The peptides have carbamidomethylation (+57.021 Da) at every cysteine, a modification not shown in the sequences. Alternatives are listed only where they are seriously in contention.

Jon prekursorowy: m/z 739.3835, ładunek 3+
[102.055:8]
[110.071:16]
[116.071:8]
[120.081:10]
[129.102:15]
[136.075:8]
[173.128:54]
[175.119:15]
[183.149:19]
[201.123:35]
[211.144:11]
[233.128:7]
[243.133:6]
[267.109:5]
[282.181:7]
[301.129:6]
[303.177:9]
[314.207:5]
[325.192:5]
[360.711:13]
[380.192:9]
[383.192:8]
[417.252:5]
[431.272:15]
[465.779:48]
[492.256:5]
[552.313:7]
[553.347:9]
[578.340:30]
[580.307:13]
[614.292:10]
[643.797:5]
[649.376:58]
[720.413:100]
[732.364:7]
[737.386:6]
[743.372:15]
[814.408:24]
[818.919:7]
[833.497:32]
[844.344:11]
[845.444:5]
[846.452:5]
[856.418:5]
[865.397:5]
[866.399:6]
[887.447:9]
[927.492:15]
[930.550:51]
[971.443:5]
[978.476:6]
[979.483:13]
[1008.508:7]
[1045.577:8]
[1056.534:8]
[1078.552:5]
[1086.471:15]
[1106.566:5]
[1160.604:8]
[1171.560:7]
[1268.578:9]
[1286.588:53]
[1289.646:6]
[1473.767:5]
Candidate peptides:
- TVLEHYALEDDPLAAFKQR - very high, 99%
Molecular formula: C100H154N26O31 | Error: +0.6 ppm | Share of listed intensity explained: 84% | Bond coverage: 17 of 18 | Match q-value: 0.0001 | Source protein: Mitochondrial import inner membrane translocase subunit TIM50 (TIMM50, Q3ZCQ8) | Residues: 296-314 | Taxon: Homo sapiens
Assignments: 102.055 [immonium E] | 110.071 [immonium H] | 120.081 [immonium F] | 136.075 [immonium Y] | 173.128 [a2] | 175.119 [y1] | 183.149 [PL-CO internal] | 201.123 [b2] | 211.144 [PL internal] | 243.133 [LE internal] | 267.109 [EH internal] | 282.181 [PLA internal] | 301.129 [HY internal] | 303.177 [y2] | 314.207 [b3] | 325.192 [y5^2+] | 360.711 [y6^2+] | 380.192 [LEH internal] | 417.252 [y7^2+] | 431.272 [y3] | 465.779 [y8^2+] | 552.313 [a5] | 578.340 [y4] | 580.307 [b5] | 643.797 [b11^2+] | 649.376 [y5] | 720.413 [y6] | 737.386 [y13^2+] | 743.372 [b6] | 814.408 [b7] | 818.919 [y14^2+] | 833.497 [y7] | 887.447 [y15^2+] | 927.492 [b8] | 930.550 [y8] | 1008.508 [y17^2+] | 1045.577 [y9] | 1056.534 [b9] | 1160.604 [y10] | 1171.560 [b10] | 1268.578 [b11-H2O] | 1286.588 [b11] | 1289.646 [y11] | 1473.767 [y13]

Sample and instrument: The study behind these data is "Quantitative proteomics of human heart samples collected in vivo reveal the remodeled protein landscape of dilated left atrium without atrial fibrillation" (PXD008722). Sample source (organism): Homo sapiens. Proteins were cut into peptides with trypsin. Instrument and fragmentation method: Q Exactive, HCD.